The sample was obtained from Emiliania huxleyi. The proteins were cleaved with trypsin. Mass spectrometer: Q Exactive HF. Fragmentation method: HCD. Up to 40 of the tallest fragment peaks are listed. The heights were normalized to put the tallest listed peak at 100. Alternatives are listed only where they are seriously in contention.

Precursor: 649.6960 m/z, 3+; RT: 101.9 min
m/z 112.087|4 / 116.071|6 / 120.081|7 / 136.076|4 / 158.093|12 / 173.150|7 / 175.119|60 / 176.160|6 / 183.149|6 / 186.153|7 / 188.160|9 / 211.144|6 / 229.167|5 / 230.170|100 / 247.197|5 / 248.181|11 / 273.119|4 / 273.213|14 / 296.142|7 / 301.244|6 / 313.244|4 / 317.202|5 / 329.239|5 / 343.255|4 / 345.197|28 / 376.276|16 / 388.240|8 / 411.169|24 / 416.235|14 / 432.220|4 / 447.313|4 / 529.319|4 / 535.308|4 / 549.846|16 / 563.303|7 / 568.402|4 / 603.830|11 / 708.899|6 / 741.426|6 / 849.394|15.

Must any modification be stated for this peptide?
Yes, it carries a TMT 6/10/11-plex tag on the N-terminus and a TMT 6/10/11-plex tag on K8.

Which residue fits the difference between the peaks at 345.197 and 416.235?
The difference is 71.038, which corresponds to alanine (A), residue mass 71.037.

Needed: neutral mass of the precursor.
Evaluating 3 × (m/z − 1.00728) gives 1946.066 Da.

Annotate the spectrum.
y1 +R 175.12; y4 +AAD 432.22; y7 +PLV 741.43; y8^2+ +K[+229.1629] 549.85; b1 +[+229.1629]-D 345.20; b2 +A 416.24; b3 +F 563.30; b7 849.39; b8^2+ +K[+229.1629] 603.83; b10^2+ +PL 708.90; y1-NH3 158.09; y2-NH3 273.12; a1 317.20; a2 388.24; a3 535.31; int PL-CO 183.15; int PL 211.14; int K[+229.1629]PL 568.40; imm R-NH3 112.09; imm F 120.08; tag ion 230.17

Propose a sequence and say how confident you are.
[+229.1629]-DAFGGGDK[+229.1629]PLVAADR (prob. 0.99)